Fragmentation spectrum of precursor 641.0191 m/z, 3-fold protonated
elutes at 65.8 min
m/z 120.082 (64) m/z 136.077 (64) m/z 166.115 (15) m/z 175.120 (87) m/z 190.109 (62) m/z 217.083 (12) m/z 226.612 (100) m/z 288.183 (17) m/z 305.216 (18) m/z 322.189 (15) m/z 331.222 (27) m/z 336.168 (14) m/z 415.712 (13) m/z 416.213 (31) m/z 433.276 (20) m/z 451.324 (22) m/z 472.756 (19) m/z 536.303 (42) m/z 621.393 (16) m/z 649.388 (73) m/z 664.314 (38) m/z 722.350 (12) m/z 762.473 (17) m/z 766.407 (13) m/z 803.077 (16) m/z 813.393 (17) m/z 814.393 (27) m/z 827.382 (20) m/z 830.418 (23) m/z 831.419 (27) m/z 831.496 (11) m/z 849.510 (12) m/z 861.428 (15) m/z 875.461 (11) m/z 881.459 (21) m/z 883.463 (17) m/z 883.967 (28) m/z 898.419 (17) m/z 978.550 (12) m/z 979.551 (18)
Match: (+304.21)-SSGLISELPSEEGRR - 99%
Elemental formula: C74[13C]7H138N22[15N]2O29 | Theoretical neutral mass: 1920.0237 Da | Bonds covered: 8 of 14 | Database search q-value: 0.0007 | Protein's organism: Mus musculus | Observed mass: 1920.035 Da | Order not fixed by the main ion series: S1-G3, P9-G13
Peaks accounted for: 166.115 (y2^2), 175.120 (y1), 305.216 (whole tag), 331.222 (y2), 415.712 (y7^2), 536.303 (b3), 621.393 (a4), 649.388 (b4), 762.473 (b5), 813.393 (y7-NH3), 830.418 (y7), 831.496 (b6-H2O), 849.510 (b6), 978.550 (b7)

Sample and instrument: The analysed material came from Mus musculus. The study examines how protein solubility changes in mouse neocortex during aging, profiling the insoluble proteome (insolubilome) as a readout of proteostasis. Neocortex tissue fractions from mice of different ages were labelled with 18-plex TMT, pooled and fractionated, so every run contains all conditions. The sample: run type: fraction series; material: neocortex; fraction: basic pH fraction 54. Proteins were digested with trypsin. Precursors were fragmented using HCD; instrument: Orbitrap Exploris 480.